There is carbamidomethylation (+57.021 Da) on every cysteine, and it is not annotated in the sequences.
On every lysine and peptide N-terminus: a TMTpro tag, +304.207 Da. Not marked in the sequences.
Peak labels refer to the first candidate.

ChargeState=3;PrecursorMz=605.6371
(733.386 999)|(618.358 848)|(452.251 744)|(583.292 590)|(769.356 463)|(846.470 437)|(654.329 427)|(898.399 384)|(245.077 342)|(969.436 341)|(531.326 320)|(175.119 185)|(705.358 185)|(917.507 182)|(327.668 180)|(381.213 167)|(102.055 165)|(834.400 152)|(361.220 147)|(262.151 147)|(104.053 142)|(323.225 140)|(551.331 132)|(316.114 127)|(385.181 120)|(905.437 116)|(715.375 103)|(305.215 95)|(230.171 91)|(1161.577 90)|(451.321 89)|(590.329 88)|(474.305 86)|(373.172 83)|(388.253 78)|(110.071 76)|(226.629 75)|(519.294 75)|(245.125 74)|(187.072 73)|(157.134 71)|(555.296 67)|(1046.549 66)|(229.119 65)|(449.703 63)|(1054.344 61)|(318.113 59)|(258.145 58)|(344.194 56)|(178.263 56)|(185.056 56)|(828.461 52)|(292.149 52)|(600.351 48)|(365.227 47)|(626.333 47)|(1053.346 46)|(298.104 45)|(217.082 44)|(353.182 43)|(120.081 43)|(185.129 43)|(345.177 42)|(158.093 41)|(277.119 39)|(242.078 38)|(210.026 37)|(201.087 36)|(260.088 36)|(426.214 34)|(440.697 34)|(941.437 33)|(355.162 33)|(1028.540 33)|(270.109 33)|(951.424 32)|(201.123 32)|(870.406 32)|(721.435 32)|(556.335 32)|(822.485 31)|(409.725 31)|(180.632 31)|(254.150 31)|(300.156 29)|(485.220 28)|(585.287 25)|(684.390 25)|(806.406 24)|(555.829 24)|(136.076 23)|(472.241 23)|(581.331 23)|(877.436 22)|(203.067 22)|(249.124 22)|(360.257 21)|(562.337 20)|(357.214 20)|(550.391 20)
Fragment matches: 175.119 y1, 262.151 y2, 361.220 y3, 474.305 y4, 531.326 y5, 618.358 y6, 733.386 y7, 846.470 y8, 917.507 y9, 1046.549 y10, 1161.577 y11, 452.251 b1, 583.292 b2, 654.329 b3, 769.356 b4, 898.399 b5, 969.436 b6, 158.093 y1-NH3, 245.125 y2-NH3, 344.194 y3-NH3, 600.351 y6-H2O, 715.375 y7-H2O, 828.461 y8-H2O, 1028.540 y10-H2O, 519.294 b2-CH4SO, 590.329 b3-CH4SO, 705.358 b4-CH4SO, 834.400 b5-CH4SO, 905.437 b6-CH4SO, 951.424 b6-H2O, 555.296 a2, 626.333 a3, 870.406 a5, 941.437 a6, 157.134 internal AL-CO, 185.056 internal DS-H2O, 185.129 internal AL, 187.072 internal AD, 201.087 internal EA, 201.123 internal LD-CO, 203.067 internal DS, 217.082 internal DE-CO, 229.119 internal LD, 242.078 internal DSG-H2O, 245.077 internal DE, 258.145 internal SGL, 260.088 internal DSG, 298.104 internal ADE-H2O, 300.156 internal ALD, 316.114 internal ADE, 318.113 internal MAD, 357.214 internal SGLV, 373.172 internal LDSG, 102.055 immonium E, 104.053 immonium M, 305.215 tag ion
Putative peptide: M(+15.99)MADEALDSGLVSR
P(correct): 98%
Mods: oxidation on M1 | Monoisotopic mass: 1813.8875 Da | Mass error: +1.1 ppm | Matched intensity: 80% | Cleavages seen: 13 of 13 | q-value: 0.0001 | Protein: Delta(3,5)-Delta(2,4)-dienoyl-CoA isomerase, mitochondrial (Ech1, O35459) | Position in protein: 231-244 | Precursor neutral mass: 1813.889 Da

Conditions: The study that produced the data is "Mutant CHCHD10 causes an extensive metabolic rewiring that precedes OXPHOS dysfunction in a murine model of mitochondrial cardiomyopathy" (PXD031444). Sample: Mus musculus. Recorded for this sample: material: heart. Cleaved with trypsin. These are HCD spectra acquired on Orbitrap Fusion Lumos.